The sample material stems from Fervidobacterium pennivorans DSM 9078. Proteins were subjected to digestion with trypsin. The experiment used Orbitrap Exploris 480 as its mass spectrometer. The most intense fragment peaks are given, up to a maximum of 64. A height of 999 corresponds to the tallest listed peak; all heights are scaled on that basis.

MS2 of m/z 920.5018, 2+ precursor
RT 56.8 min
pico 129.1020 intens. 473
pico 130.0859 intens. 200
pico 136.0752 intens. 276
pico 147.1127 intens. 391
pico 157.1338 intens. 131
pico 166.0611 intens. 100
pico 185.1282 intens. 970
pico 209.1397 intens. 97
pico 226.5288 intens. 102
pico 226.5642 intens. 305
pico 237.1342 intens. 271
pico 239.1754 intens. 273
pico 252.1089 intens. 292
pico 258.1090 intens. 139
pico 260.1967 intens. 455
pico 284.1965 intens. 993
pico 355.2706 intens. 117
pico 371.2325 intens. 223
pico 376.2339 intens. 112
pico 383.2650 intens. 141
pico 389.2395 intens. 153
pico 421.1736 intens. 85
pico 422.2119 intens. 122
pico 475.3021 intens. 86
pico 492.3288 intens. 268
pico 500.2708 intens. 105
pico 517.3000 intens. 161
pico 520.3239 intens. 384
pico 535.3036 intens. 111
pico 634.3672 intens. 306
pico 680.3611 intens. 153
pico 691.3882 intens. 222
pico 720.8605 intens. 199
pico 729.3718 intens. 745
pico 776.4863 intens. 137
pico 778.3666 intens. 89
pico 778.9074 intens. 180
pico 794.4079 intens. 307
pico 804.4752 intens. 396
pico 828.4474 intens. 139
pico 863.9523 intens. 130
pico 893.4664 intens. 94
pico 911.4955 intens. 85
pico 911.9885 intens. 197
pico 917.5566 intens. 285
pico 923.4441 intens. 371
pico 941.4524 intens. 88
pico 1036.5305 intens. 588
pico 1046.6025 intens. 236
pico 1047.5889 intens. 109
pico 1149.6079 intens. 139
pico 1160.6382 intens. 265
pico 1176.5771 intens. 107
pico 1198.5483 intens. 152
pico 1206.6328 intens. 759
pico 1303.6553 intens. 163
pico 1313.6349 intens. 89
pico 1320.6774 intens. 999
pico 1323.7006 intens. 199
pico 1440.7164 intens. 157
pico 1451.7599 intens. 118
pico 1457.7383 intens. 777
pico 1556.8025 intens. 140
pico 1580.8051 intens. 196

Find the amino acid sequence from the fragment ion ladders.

For precursor m/z 920.5018 and charge 2+: neutral mass 1838.989 Da.

From a start of water plus a proton (19.018), the y ions read from the C-terminal end:
y1 147.1127: +128.0949 = K
y2 260.1967: +113.0840 = L/I
y3 389.2395: +129.0428 = E
y4 517.3000: +128.0605 = Q
y5 680.3611: +163.0611 = Y
y6 794.4079: +114.0468 = N
y7 923.4441: +129.0362 = E
y8 1036.5305: +113.0864 = L/I
y9 1149.6079: +113.0774 = L/I
y10 1206.6328: +57.0249 = G
y11 1320.6774: +114.0446 = N
y12 1457.7383: +137.0609 = H
y13 1556.8025: +99.0642 = V
Interval from the last y ion to the full peptide (MH+): 283.19 = an unassigned stretch

For the b series, read from the N-terminus and start from a proton (1.007):
b2 185.1282: +184.1209 = a gap (could be A + L/I, in either order)
b3 284.1965: +99.0683 = V
b4 383.2650: +99.0685 = V
b5 520.3239: +137.0589 = H
b6 634.3672: +114.0433 = N
b7 691.3882: +57.0210 = G
b8 804.4752: +113.0870 = L/I
b9 917.5566: +113.0814 = L/I
b10 1046.6025: +129.0459 = E
b11 1160.6382: +114.0357 = N
b12 1323.7006: +163.0624 = Y
b13 1451.7599: +128.0593 = Q
b14 1580.8051: +129.0452 = E
Gap between the last b ion and the whole peptide (MH+, less water): 241.18 = a gap (could be K + L/I, in either order)

Result: [184.1209 Da]VVHNGLLENYQELK, incomplete where a mass is shown. L stands for leucine or isoleucine, which have the same mass.

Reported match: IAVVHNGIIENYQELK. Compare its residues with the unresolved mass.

The gap of 184.1209 is IA, calculated 184.121.
The whole peptide comes to 1838.989 Da, against 1838.989 measured.

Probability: 99%
Ions assigned:
- 1320.6774: y11
- 284.1965: b3
- 185.1282: b2
- 1457.7383: y12
- 1206.6328: y10
- 729.3718: y12 2+
- 1036.5305: y8
- 129.1020: y1-H2O
- 260.1967: y2
- 804.4752: b8
- 147.1127: y1
- 520.3239: b5
- 923.4441: y7
- 794.4079: y6
- 634.3672: b6
- 252.1089: int(HN)
- 917.5566: b9
- 136.0752: imm Y
- 237.1342: int(VH)
- 492.3288: a5
- 1160.6382: b11
- 1046.6025: b10
- 371.2325: y3-H2O
- 691.3882: b7
- 130.0859: y1-NH3
- 720.8605: y12-NH3 2+
- 1323.7006: b12
- 911.9885: parent-NH3 2+
- 1580.8051: b14
- 778.9074: y13 2+
- 1303.6553: y11-NH3
- 517.3000: y4
- 1440.7164: y12-NH3
- 389.2395: y3
- 680.3611: y5
- 383.2650: b4
- 1556.8025: y13
- 258.1090: int(QE)
- 828.4474: y14 2+
- 1149.6079: y9
- 157.1338: a2
- 863.9523: y15 2+
- 422.2119: int(HNGI)
- 1451.7599: b13
- 355.2706: a4
- 500.2708: y4-NH3
- 209.1397: int(VH-CO)
- 911.4955: parent-H2O 2+
- 421.1736: int(YQE)